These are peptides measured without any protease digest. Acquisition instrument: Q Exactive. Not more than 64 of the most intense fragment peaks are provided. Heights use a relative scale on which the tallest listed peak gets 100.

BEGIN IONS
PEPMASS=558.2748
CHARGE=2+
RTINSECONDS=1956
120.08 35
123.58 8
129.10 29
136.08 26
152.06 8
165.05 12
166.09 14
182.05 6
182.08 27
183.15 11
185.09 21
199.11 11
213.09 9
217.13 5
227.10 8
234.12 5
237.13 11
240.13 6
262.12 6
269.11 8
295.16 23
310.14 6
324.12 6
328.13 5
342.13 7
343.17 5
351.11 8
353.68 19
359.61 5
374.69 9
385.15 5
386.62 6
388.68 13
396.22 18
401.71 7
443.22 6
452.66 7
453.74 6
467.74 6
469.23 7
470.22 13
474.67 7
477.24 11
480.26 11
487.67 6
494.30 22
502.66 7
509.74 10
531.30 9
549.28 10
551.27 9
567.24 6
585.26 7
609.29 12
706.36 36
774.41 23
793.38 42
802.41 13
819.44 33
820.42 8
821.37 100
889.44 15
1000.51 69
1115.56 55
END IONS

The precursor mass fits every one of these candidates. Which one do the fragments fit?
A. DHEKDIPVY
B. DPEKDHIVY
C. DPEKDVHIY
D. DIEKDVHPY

C = DPEKDVHIY.

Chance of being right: 99%
Fragment assignments:
y(1): 182.08
y(2): 295.16
y(4): 531.30
y(6): 774.41
y(8): 1000.51
b(2): 213.09
b(3): 342.13
b(4): 470.22
b(5): 585.26
b(7): 821.37
b(8)^2: 467.74
y(7)-H2O^2: 443.22
b(3)-H2O: 324.12
b(4)-NH3^2: 227.10
b(5)-H2O: 567.24
a(2): 185.09
a(7): 793.38
KDVH internal: 480.26
PEKDVH internal: 706.36
imm Y: 136.08